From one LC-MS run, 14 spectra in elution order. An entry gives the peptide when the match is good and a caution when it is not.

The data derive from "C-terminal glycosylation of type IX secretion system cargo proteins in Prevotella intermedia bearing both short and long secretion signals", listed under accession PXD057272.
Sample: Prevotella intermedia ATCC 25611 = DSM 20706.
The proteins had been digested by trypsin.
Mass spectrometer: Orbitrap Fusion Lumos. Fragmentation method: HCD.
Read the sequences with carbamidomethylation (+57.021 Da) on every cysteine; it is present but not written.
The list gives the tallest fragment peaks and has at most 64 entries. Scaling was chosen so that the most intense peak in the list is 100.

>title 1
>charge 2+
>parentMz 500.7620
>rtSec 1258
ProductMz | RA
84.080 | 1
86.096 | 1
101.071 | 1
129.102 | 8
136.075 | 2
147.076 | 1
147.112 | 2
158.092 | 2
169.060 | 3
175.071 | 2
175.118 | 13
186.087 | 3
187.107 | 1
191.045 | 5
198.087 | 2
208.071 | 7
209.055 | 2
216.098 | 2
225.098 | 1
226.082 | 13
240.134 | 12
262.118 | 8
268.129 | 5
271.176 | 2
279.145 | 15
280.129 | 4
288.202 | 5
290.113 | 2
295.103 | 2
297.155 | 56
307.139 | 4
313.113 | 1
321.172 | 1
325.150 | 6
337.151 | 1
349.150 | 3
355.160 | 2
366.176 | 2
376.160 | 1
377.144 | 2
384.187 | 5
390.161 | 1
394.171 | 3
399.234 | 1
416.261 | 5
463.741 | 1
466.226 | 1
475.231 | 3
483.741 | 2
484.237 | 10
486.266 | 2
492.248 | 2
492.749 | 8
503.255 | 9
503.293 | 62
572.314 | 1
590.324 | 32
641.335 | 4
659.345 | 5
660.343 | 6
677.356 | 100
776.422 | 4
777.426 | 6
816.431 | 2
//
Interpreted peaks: no assignments
Proposed peptides: no peptide assigned
Measured neutral mass: 999.509 Da

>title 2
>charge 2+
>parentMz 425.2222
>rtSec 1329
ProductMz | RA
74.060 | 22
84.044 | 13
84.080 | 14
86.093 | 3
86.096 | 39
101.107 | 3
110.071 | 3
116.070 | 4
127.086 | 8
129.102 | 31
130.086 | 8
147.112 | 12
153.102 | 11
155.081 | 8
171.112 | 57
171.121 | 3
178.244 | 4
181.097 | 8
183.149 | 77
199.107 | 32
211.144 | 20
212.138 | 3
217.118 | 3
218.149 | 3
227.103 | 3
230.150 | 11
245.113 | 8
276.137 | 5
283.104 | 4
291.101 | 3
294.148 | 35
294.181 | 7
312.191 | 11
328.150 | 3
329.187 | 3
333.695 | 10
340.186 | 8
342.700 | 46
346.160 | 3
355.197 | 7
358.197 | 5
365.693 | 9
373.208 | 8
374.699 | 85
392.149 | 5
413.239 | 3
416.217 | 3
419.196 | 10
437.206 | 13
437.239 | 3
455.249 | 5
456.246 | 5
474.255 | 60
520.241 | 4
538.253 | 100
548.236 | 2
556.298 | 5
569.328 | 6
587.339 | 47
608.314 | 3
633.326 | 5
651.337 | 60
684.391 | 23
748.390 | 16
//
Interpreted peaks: 147.112 y1 | 294.148 y2 | 437.206 y3 | 538.253 y4 | 651.337 y5 | 748.390 y6 | 374.699 y6++ | 199.107 b2 | 312.191 b3 | 413.239 b4 | 556.298 b5 | 129.102 y1-H2O | 130.086 y1-NH3 | 230.150 y2-CH4SO | 276.137 y2-H2O | 373.208 y3-CH4SO | 419.196 y3-H2O | 474.255 y4-CH4SO | 520.241 y4-H2O | 587.339 y5-CH4SO | 633.326 y5-H2O | 684.391 y6-CH4SO | 342.700 y6-CH4SO++ | 365.693 y6-H2O++ | 181.097 b2-H2O | 294.181 b3-H2O | 74.060 a1 | 171.112 a2 | 416.217 parent-H2O++ | 183.149 internal PI-CO | 211.144 internal PI | 217.118 internal TE[+14.0157]-CO | 227.103 internal TE[+14.0157]-H2O | 245.113 internal TE[+14.0157] | 291.101 internal E[+14.0157]M[+15.9949] | 340.186 internal ITE[+14.0157]-H2O | 358.197 internal ITE[+14.0157] | 392.149 internal TE[+14.0157]M[+15.9949] | 455.249 internal PITE[+14.0157] | 84.080 imm. K-NH3 | 86.096 imm. L/I | 101.107 imm. K
Proposed peptides:
* TPITE[+14.0157]M[+15.9949]K: 0.90
Mods: methylation on E5 and oxidation on M6; Elemental formula: C36H64N8O13S; Monoisotopic mass: 848.4314 Da; Precursor mass error: -1.8 ppm; Measured neutral mass: 848.430 Da

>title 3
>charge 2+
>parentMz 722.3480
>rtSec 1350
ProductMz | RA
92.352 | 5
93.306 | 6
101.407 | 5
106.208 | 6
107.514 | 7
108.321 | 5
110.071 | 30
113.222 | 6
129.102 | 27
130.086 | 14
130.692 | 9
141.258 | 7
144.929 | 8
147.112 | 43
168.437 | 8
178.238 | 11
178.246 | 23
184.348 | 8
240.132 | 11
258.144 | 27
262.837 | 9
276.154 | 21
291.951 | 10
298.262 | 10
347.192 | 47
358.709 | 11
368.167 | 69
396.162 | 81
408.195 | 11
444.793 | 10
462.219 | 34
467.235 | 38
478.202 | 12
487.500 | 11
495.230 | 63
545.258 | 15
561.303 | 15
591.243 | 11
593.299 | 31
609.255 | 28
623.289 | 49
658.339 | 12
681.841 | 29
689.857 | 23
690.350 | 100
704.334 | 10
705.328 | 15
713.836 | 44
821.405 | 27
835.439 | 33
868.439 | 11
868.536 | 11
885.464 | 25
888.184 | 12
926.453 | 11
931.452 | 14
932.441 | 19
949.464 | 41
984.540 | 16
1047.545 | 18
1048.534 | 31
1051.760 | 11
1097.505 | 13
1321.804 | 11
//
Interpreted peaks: 147.112 y1 | 276.154 y2 | 347.192 y3 | 462.219 y4 | 609.255 y5 | 821.405 y7 | 949.464 y8 | 1048.534 y9 | 593.299 y10++ | 396.162 b4 | 495.230 b5 | 623.289 b6 | 835.439 b8 | 1097.505 b10 | 129.102 y1-H2O | 130.086 y1-NH3 | 258.144 y2-H2O | 545.258 y5-CH4SO | 591.243 y5-H2O | 658.339 y6-CH4SO | 885.464 y8-CH4SO | 931.452 y8-H2O | 932.441 y8-NH3 | 984.540 y9-CH4SO | 561.303 y10-CH4SO++ | 478.202 b5-NH3 | 705.328 b7-NH3 | 368.167 a4 | 467.235 a5 | 690.350 parent-CH4SO++ | 713.836 parent-NH3++ | 110.071 imm. H
Proposed peptides:
* SGNHVQVIM[+15.9949]N[+0.9840]AEK: 0.99
Mods: oxidation on M9 and deamidation on N10; Elemental formula: C59H98N18O22S; Monoisotopic mass: 1442.6824 Da; Precursor mass error: -0.6 ppm; Measured neutral mass: 1442.681 Da

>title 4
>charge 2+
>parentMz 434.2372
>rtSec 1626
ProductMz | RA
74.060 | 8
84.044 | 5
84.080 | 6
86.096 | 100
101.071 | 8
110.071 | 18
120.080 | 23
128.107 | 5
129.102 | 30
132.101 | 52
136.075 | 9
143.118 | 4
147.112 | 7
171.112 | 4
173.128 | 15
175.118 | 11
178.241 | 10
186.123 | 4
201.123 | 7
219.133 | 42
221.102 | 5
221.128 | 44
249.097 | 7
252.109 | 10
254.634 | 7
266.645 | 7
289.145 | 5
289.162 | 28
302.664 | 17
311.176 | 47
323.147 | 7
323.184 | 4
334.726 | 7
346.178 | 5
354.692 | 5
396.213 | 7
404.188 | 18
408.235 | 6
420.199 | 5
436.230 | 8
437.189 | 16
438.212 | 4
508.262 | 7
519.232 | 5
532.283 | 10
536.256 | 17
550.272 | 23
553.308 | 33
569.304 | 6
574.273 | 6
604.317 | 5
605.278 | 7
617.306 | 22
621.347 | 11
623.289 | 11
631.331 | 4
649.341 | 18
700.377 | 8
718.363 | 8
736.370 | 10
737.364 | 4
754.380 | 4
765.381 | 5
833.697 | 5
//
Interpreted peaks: 132.101 y1 | 219.133 y2 | 569.304 y5 | 754.380 y7 | 171.112 b2 | 436.230 b4 | 550.272 b5 | 649.341 b6 | 736.370 b7 | 201.123 y2-H2O | 737.364 y7-NH3 | 631.331 b6-H2O | 718.363 b7-H2O | 143.118 a2 | 408.235 a4 | 621.347 a6 | 323.147 internal GQH | 437.189 internal GQHN | 438.212 internal HNVS | 84.044 imm. Q-NH3 | 86.096 imm. L/I | 101.071 imm. Q | 110.071 imm. H
Proposed peptides:
* LGQHNVSL: 0.99
Mods: none; Elemental formula: C37H62N12O12; Monoisotopic mass: 866.4610 Da; Precursor mass error: -1.3 ppm; Measured neutral mass: 866.460 Da; Peptide ends: one end was not made by the enzyme

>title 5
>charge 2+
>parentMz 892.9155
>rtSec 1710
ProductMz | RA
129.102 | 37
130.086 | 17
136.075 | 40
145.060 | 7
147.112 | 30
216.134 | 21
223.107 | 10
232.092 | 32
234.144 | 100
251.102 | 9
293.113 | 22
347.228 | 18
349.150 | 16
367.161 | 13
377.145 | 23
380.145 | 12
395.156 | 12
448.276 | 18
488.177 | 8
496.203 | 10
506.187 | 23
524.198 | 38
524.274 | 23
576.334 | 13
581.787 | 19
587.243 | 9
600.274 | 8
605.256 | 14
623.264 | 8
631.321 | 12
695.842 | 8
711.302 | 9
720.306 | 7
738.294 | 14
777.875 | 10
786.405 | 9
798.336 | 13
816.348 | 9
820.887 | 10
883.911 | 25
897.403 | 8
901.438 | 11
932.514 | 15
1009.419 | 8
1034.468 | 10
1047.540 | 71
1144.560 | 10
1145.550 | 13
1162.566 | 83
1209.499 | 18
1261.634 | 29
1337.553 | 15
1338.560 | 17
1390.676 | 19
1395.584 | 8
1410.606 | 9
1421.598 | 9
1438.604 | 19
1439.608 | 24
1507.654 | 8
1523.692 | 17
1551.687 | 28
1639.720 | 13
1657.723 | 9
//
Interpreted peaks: 147.112 y1 | 234.144 y2 | 347.228 y3 | 448.276 y4 | 576.334 y5 | 932.514 y8 | 1047.540 y9 | 524.274 y9++ | 1162.566 y10 | 581.787 y10++ | 1261.634 y11 | 631.321 y11++ | 1390.676 y12 | 695.842 y12++ | 820.887 y14++ | 145.060 b2 | 232.092 b3 | 395.156 b4 | 524.198 b5 | 623.264 b6 | 738.294 b7 | 1009.419 b9 | 1209.499 b11 | 605.256 b11++ | 1337.553 b12 | 1438.604 b13 | 1551.687 b14 | 129.102 y1-H2O | 130.086 y1-NH3 | 216.134 y2-H2O | 1144.560 y10-H2O | 1145.550 y10-NH3 | 377.145 b4-H2O | 506.187 b5-H2O | 367.161 a4 | 496.203 a5 | 1410.606 a13 | 1523.692 a14 | 883.911 parent-H2O++ | 223.107 internal SY-CO | 251.102 internal SY | 293.113 internal YE | 380.145 internal SYE | 136.075 imm. Y | 1338.560 b12 M+1 | 1439.608 b13 M+1
Proposed peptides:
* SGSYEVN[+0.9840]DRAEQTLSK: 0.99
Mods: deamidation on N7; Elemental formula: C73H117N21O31; Monoisotopic mass: 1783.8224 Da; Precursor mass error: -3.4 ppm; Measured neutral mass: 1783.816 Da

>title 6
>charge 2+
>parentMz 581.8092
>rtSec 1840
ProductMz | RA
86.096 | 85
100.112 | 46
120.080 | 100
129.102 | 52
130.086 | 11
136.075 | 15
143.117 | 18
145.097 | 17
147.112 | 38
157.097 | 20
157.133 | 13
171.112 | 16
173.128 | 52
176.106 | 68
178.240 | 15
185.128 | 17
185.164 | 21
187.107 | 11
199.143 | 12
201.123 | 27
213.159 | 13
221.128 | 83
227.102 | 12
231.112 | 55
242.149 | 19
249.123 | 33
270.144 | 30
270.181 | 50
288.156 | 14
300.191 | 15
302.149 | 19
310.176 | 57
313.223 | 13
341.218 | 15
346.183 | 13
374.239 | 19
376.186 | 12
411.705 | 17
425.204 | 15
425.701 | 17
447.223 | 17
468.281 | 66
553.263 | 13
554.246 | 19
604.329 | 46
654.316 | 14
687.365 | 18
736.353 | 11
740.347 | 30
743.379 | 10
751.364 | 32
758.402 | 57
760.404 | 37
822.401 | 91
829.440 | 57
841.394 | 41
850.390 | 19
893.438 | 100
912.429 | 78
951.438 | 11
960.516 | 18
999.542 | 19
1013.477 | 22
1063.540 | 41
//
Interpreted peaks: 147.112 y1 | 374.239 y3 | 604.329 y5 | 751.364 y6 | 376.186 y6++ | 822.401 y7 | 411.705 y7++ | 893.438 y8 | 447.223 y8++ | 1063.540 y10 | 157.097 b2 | 270.181 b3 | 341.218 b4 | 130.086 y1-NH3 | 687.365 y6-CH4SO | 758.402 y7-CH4SO | 829.440 y8-CH4SO | 999.542 y10-CH4SO | 129.102 a2 | 313.223 a4 | 242.149 internal GLA | 86.096 imm. L/I
Proposed peptides:
* VGLAAM[+15.9949]SE[+14.0157]NIK: 0.90
Mods: oxidation on M6 and methylation on E8; Elemental formula: C49H87N13O17S; Monoisotopic mass: 1161.6064 Da; Precursor mass error: -2.2 ppm; Taxon: Prevotella intermedia; Measured neutral mass: 1161.604 Da

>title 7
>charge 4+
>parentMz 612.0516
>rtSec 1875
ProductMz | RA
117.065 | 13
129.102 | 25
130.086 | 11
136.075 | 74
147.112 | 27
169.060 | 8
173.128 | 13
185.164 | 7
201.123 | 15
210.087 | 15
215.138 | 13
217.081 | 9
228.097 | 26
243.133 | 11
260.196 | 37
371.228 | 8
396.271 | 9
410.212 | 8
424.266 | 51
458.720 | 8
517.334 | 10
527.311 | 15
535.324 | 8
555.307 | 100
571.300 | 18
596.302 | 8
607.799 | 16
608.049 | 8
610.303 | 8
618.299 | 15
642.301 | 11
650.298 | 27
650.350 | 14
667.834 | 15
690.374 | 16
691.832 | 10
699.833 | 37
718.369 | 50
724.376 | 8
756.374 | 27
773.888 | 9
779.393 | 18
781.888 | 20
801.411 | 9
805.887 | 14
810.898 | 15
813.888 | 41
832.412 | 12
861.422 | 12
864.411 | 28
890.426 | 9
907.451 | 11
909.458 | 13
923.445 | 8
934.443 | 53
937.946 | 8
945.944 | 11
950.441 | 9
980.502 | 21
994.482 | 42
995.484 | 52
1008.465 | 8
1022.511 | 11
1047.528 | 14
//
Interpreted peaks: 147.112 y1 | 260.196 y2 | 517.334 y4 | 1008.465 y8 | 650.298 y10++ | 699.833 y11++ | 756.374 y12++ | 813.888 y13++ | 864.411 y14++ | 945.944 y15++ | 424.266 b4 | 555.307 b5 | 718.369 b6 | 410.212 b7++ | 934.443 b8 | 1047.528 b9 | 129.102 y1-H2O | 130.086 y1-NH3 | 371.228 y3-H2O | 618.299 y10-CH4SO++ | 667.834 y11-CH4SO++ | 724.376 y12-CH4SO++ | 781.888 y13-CH4SO++ | 832.412 y14-CH4SO++ | 801.411 b7-H2O | 458.720 b8-H2O++ | 396.271 a4 | 527.311 a5 | 690.374 a6 | 607.799 parent-NH3++++ | 215.138 internal EI-CO | 217.081 internal TD | 243.133 internal EI | 136.075 imm. Y | 608.049 parent-NH3++++ M+1
Proposed peptides:
* RPGLMYTDLVM[+31.9898]KDM[+15.9949]NDKEIK: 0.90
Mods: dioxidation on M11 and oxidation on M14; Elemental formula: C103H173N27O35S3; Monoisotopic mass: 2444.1750 Da; Precursor mass error: +1.0 ppm; Measured neutral mass: 2444.177 Da

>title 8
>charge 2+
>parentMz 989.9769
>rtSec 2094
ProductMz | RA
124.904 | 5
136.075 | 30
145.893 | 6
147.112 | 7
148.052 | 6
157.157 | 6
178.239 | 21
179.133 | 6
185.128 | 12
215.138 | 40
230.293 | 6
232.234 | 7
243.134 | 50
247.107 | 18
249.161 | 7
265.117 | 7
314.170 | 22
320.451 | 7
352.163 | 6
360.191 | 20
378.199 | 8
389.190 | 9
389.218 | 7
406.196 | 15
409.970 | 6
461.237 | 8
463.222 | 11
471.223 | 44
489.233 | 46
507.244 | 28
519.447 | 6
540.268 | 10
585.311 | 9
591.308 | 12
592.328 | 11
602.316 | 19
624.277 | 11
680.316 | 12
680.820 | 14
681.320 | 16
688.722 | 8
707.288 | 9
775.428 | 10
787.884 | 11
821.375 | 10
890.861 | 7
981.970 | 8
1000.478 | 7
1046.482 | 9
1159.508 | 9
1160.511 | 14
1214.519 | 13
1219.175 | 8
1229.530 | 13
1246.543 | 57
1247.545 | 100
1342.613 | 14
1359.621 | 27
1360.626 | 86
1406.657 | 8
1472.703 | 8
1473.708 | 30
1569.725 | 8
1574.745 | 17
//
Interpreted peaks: 147.112 y1 | 540.268 y4 | 821.375 y6 | 1159.508 y9 | 1246.543 y10 | 1359.621 y11 | 680.316 y11++ | 1472.703 y12 | 243.134 b2 | 406.196 b3 | 507.244 b4 | 489.233 b4-H2O | 602.316 b5-H2O | 215.138 a2 | 378.199 a3 | 136.075 imm. Y | 680.820 y11++ M+1 | 681.320 y11++ M+2
Proposed peptides:
* ELYTIISNHSH[+15.9949]QTYEK: 0.70
Measured neutral mass: 1977.939 Da

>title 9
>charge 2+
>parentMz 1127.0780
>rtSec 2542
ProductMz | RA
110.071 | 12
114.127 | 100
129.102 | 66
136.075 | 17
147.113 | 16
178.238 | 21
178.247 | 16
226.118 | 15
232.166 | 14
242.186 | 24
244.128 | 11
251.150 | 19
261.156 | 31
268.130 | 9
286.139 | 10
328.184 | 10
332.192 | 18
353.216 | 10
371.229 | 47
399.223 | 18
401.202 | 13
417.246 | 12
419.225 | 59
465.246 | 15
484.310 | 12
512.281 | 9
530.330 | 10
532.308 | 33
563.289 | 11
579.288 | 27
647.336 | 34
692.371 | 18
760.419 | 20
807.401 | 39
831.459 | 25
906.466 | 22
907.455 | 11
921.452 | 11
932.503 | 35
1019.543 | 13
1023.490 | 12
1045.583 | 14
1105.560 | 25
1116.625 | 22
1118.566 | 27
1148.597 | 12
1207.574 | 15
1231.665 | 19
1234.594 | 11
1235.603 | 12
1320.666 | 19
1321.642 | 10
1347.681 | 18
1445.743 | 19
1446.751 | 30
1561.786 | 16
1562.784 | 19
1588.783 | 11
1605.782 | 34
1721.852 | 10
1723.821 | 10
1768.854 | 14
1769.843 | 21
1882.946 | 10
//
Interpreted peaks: 147.113 y1 | 261.156 y2 | 332.192 y3 | 419.225 y4 | 532.308 y5 | 647.336 y6 | 760.419 y7 | 831.459 y8 | 932.503 y9 | 1045.583 y10 | 1116.625 y11 | 1605.782 y15 | 1768.854 y16 | 242.186 b2 | 371.229 b3 | 484.310 b4 | 807.401 b6 | 921.452 b7 | 1207.574 b10 | 1320.666 b11 | 129.102 y1-H2O | 244.128 y2-NH3 | 353.216 b3-H2O | 401.202 internal TALD | 136.075 imm. Y | 1769.843 y16 M+1
Proposed peptides:
* LKELYCNTNALTALDLSANK selected as M+1: 0.70
* LKELYCNTN[+0.9840]ALTALDLSANK: 0.20
Either deamidation, or the instrument picked a heavier isotope.
Measured neutral mass: 2252.141 Da (M+1 peak)

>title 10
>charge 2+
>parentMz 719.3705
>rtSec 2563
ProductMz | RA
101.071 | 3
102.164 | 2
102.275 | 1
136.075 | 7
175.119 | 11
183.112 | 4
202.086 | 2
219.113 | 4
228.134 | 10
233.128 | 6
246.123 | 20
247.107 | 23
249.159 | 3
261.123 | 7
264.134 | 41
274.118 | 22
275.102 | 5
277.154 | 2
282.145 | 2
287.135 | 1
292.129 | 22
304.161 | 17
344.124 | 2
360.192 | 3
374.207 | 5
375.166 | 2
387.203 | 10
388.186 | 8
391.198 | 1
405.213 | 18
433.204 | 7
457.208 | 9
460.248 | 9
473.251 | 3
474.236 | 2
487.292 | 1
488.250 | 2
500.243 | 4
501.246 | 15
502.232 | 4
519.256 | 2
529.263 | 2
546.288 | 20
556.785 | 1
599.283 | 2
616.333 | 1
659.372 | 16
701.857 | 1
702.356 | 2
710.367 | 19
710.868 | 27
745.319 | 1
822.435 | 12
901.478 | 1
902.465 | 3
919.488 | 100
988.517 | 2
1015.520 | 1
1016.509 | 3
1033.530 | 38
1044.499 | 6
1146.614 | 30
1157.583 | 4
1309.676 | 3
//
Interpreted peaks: 175.119 y1 | 304.161 y2 | 433.204 y3 | 546.288 y4 | 659.372 y5 | 822.435 y6 | 919.488 y7 | 460.248 y7++ | 1033.530 y8 | 1146.614 y9 | 1309.676 y10 | 292.129 b2 | 405.213 b3 | 519.256 b4 | 287.135 y2-NH3 | 529.263 y4-NH3 | 901.478 y7-H2O | 902.465 y7-NH3 | 1015.520 y8-H2O | 1016.509 y8-NH3 | 274.118 b2-H2O | 275.102 b2-NH3 | 387.203 b3-H2O | 388.186 b3-NH3 | 501.246 b4-H2O | 502.232 b4-NH3 | 599.283 b5-NH3 | 988.517 b8-NH3 | 101.071 a1 | 264.134 a2 | 710.367 parent-H2O++ | 228.134 internal LN | 233.128 internal PY-CO | 249.159 internal YL-CO | 261.123 internal PY | 277.154 internal YL | 374.207 internal PYI | 375.166 internal NPY | 391.198 internal YLN | 487.292 internal PYIL | 488.250 internal YLNP | 616.333 internal PYILE | 136.075 imm. Y | 710.868 parent-H2O++ M+1
Proposed peptides:
* QYLNPYILEER: 0.99
Mods: none; Elemental formula: C66H100N16O20; Monoisotopic mass: 1436.7300 Da; Precursor mass error: -2.5 ppm; Taxon: Prevotella intermedia; Measured neutral mass: 1436.726 Da; Peptide ends: one end was not made by the enzyme

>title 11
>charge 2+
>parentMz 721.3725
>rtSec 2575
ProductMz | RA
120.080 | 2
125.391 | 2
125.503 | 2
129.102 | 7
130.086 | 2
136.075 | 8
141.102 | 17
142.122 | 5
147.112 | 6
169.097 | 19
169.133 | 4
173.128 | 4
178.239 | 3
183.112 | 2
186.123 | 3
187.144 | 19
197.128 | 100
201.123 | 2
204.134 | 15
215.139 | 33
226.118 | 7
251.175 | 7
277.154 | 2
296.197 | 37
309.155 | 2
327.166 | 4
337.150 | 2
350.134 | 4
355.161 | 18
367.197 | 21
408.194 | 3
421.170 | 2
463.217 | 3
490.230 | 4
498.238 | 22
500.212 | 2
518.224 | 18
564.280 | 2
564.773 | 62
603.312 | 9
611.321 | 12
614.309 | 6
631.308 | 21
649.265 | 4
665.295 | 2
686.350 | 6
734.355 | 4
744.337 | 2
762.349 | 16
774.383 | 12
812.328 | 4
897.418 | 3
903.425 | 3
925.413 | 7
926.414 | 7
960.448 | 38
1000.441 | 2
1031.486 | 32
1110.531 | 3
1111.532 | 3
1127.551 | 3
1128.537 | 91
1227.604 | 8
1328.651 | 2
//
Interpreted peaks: 147.112 y1 | 204.134 y2 | 367.197 y3 | 498.238 y4 | 611.321 y5 | 774.383 y6 | 903.425 y7 | 960.448 y8 | 1031.486 y9 | 1128.537 y10 | 564.773 y10++ | 1227.604 y11 | 614.309 y11++ | 1328.651 y12 | 215.139 b2 | 129.102 y1-H2O | 130.086 y1-NH3 | 186.123 y2-H2O | 197.128 b2-H2O | 296.197 b3-H2O | 187.144 a2 | 141.102 internal PA-CO | 169.097 internal PA | 173.128 internal TV-CO | 183.112 internal TV-H2O | 201.123 internal TV | 226.118 internal PAG | 277.154 internal YI | 350.134 internal GQ[+0.9840]Y | 355.161 internal PAGQ[+0.9840] | 408.194 internal YIM | 421.170 internal AGQ[+0.9840]Y | 463.217 internal GQ[+0.9840]YI | 518.224 internal PAGQ[+0.9840]Y | 631.308 internal PAGQ[+0.9840]YI | 136.075 imm. Y
Proposed peptides:
* ITVPAGQ[+0.9840]YIMYGK: 0.99
Mods: deamidation on Q7; Elemental formula: C67H104N14O19S; Monoisotopic mass: 1440.7323 Da; Precursor mass error: -1.3 ppm; Measured neutral mass: 1440.730 Da

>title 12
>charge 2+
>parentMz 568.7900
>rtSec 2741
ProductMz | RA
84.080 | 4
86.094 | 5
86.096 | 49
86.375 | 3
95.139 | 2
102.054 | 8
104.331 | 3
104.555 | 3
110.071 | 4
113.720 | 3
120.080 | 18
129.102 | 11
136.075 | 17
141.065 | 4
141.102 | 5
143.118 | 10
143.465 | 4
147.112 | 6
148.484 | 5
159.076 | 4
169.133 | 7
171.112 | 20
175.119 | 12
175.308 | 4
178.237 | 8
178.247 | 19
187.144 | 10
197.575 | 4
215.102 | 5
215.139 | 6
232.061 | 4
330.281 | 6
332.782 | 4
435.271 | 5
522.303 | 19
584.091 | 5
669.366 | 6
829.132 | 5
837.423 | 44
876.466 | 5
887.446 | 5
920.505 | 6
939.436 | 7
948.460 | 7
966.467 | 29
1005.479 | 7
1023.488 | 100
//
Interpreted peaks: 175.119 y1 | 435.271 y3 | 522.303 y4 | 669.366 y5 | 837.423 y7 | 966.467 y8 | 1023.488 y9 | 171.112 b2 | 948.460 y8-H2O | 1005.479 y9-H2O | 143.118 a2 | 86.096 imm. L/I | 102.054 imm. E | 120.080 imm. F
Proposed peptides:
* LGEE[-18.0106]GFSFLR: 0.85
Mods: dehydration on E4; Elemental formula: C53H77N13O15; Monoisotopic mass: 1135.5662 Da; Precursor mass error: -0.7 ppm; Measured neutral mass: 1135.565 Da

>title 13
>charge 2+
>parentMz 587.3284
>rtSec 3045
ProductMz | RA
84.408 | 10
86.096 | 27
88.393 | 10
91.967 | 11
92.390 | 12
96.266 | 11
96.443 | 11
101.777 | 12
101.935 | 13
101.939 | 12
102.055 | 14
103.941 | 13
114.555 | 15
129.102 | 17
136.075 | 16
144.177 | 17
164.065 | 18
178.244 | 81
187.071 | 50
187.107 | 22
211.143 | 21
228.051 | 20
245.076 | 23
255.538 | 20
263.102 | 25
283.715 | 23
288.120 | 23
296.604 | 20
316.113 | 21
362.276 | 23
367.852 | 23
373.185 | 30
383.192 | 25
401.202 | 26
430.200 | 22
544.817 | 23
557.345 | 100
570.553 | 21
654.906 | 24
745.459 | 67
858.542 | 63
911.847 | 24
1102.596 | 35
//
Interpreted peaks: 745.459 y6 | 858.542 y7 | 187.071 b2 | 316.113 b3 | 129.102 y1-H2O | 557.345 y4-H2O | 288.120 a3 | 373.185 internal AVW[+15.9949] | 86.096 imm. L/I | 102.055 imm. E
Proposed peptides:
* ADEIAVW[+15.9949]LLK: 0.35
Measured neutral mass: 1172.642 Da

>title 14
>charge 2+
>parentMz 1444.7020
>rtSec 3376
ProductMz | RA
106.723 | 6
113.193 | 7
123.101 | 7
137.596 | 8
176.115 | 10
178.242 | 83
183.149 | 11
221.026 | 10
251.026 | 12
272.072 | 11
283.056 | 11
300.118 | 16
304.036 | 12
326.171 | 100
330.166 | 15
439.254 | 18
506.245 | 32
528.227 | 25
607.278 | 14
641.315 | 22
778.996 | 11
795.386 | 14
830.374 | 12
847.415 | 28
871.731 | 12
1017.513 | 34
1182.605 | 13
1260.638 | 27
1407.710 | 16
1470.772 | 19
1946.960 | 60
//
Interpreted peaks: 506.245 y4 | 847.415 y7 | 1017.513 y9 | 1260.638 y12 | 1407.710 y13 | 1946.960 y18 | 300.118 b3 | 528.227 b5 | 641.315 b6 | 795.386 b8-H2O | 326.171 internal DPI | 330.166 internal DIT | 439.254 internal PIDI
Proposed peptides:
* SDPIDITAEPAE[+14.0157]LDFGSVGINQVSE[+14.0157]EK: 0.15
* SDPIDITAEPAE[+14.0157]LDFGSVGINQVSEE[+14.0157]K: 0.15
Same sequence; the site is what is uncertain.
Measured neutral mass: 2887.389 Da